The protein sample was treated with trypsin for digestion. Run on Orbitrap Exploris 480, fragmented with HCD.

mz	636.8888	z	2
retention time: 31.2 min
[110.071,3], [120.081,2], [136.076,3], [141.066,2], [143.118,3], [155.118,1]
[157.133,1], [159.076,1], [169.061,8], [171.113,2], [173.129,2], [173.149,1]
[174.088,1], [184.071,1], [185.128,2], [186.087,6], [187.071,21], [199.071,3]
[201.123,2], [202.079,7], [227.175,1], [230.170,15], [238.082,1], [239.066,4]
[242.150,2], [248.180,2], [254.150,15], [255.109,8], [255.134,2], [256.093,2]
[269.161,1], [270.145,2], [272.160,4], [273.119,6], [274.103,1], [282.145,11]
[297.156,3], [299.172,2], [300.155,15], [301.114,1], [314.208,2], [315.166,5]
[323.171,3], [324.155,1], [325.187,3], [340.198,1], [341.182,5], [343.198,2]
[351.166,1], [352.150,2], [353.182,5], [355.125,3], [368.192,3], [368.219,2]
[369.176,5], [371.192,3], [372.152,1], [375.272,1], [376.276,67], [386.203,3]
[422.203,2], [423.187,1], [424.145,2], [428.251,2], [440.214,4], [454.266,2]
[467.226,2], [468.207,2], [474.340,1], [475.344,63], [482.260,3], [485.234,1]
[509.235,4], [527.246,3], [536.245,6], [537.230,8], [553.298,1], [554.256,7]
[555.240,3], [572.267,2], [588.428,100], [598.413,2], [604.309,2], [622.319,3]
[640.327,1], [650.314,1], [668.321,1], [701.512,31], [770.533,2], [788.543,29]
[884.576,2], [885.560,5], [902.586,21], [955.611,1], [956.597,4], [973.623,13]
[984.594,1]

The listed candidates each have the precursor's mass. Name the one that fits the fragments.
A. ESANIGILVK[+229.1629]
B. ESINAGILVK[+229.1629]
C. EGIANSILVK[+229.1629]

Which one? C, EGIANSILVK[+229.1629]. Count the b and y ions that match: 5 for A, 5 for B and 12 for C.

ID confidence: 99%
Fragment annotation: {"143.118": "int(GI-CO)", "157.133": "int(IA-CO)", "159.076": "a(2)", "169.061": "b(2)-H2O", "171.113": "int(GI)", "173.129": "int(SI-CO)", "185.128": "int(IA)", "186.087": "int(AN)", "187.071": "b(2)", "201.123": "int(SI)", "227.175": "int(IL)", "230.170": "whole tag", "242.150": "int(GIA)", "255.109": "int(ANS-H2O)", "272.160": "a(3)", "273.119": "int(ANS)", "282.145": "b(3)-H2O", "297.156": "int(NSI-H2O)", "299.172": "int(IAN)", "300.155": "b(3)", "314.208": "int(SIL)", "315.166": "int(NSI)", "343.198": "a(4)", "353.182": "b(4)-H2O", "371.192": "b(4)", "376.276": "y(1)", "386.203": "int(IANS)", "428.251": "int(NSIL)", "467.226": "b(5)-H2O", "468.207": "b(5)-NH3", "475.344": "y(2)", "485.234": "b(5)", "554.256": "b(6)-H2O", "555.240": "b(6)-NH3", "572.267": "b(6)", "588.428": "y(3)", "668.321": "b(7)-NH3", "701.512": "y(4)", "770.533": "y(5)-H2O", "788.543": "y(5)", "884.576": "y(6)-H2O", "885.560": "y(6)-NH3", "902.586": "y(6)", "955.611": "y(7)-H2O", "956.597": "y(7)-NH3", "973.623": "y(7)"}